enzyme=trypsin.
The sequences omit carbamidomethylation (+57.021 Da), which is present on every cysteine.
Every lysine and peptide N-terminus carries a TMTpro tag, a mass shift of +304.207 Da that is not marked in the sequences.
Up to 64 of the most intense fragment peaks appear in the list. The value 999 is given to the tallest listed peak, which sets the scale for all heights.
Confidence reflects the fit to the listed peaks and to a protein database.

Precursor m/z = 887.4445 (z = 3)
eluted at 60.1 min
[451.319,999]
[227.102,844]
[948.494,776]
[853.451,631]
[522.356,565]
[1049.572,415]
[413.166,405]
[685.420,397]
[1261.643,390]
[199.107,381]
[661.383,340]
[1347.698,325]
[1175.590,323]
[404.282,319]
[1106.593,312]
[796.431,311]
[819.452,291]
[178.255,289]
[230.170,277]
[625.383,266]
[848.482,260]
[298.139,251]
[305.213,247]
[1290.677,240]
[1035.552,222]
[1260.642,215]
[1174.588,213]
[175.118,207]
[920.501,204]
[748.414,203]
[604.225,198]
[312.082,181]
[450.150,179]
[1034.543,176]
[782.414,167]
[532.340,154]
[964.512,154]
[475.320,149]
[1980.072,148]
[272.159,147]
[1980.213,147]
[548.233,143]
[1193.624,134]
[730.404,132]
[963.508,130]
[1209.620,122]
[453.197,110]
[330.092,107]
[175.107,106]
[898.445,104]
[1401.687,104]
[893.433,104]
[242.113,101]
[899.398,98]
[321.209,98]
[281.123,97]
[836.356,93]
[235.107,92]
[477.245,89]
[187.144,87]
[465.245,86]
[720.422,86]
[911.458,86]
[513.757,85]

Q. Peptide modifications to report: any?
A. None.

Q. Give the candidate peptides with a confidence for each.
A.
- VAGESAEPEPEPEADYYAK, 0.99

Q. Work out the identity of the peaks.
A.
451.319	y1
522.356	y2
685.420	y3
848.482	y4
963.508	y5
1034.543	y6
1260.642	y8
404.282	b1
475.320	b2
532.340	b3
661.383	b4
748.414	b5
819.452	b6
948.494	b7
1174.588	b9
730.404	b5-H2O
720.422	a5
920.501	a7
298.139	AEP internal
413.166	PEAD internal
453.197	EPEP internal
305.213	tag ion
964.512	y5 isotope
1035.552	y6 isotope

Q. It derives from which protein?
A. Transforming growth factor beta-1 proprotein (TGFB1, P01137), residues 88 to 106.

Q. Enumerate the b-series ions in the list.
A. b1, b2, b3, b4, b5, b6, b7 and b9.

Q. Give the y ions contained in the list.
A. y1, y2, y3, y4, y5, y6 and y8.